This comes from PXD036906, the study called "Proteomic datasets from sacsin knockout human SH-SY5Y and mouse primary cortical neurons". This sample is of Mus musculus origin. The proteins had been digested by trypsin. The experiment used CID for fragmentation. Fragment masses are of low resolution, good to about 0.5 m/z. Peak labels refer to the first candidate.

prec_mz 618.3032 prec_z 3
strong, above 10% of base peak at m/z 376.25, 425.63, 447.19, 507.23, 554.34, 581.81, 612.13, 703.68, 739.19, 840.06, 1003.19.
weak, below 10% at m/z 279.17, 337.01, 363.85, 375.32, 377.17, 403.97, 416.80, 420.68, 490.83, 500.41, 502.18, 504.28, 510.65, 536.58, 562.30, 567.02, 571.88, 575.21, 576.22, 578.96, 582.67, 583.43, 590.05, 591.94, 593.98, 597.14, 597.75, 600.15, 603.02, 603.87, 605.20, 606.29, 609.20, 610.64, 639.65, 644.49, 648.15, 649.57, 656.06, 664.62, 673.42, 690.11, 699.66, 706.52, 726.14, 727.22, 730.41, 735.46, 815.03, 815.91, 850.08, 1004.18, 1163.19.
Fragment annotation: 376.25: y1 +K(+229.16); 447.19: y2 +A; 575.21: y3 +Q; 690.11: y4 +D; 425.63: y5²⁺ +C(+57.02); 507.23: y6²⁺ +Y; 840.06: b5; 420.68: b5²⁺; 1003.19: b6 +Y; 502.18: b6²⁺; 1163.19: b7 +C(+57.02); 639.65: b8²⁺ +D; 703.68: b9²⁺ +Q; 739.19: b10²⁺ +A; 612.13: p-H2O³⁺; 377.17: y1 isotope; 1004.18: b6 isotope
Likeliest peptide: (+229.16)-YGDFQYC(+57.02)DQAK(+229.16) (near certain)
PTMs: a TMT 6/10/11-plex tag on the N-terminus, carbamidomethylation on C7 and a TMT 6/10/11-plex tag on K11 | Chemical formula: C77[13C]8H123N17[15N]2O25S | Calculated monoisotopic mass: 1851.8867 Da | Precursor mass error: +0.6 ppm | Backbone bonds with an ion: 6 of 10 | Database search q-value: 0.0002 | Source protein: E3 ubiquitin-protein ligase UBR2 (Ubr2, Q6WKZ8) | Location: 274-284 | Taxon: Mus musculus | Neutral mass: 1851.888 Da | Order not shown by the fragments: Y1-Q5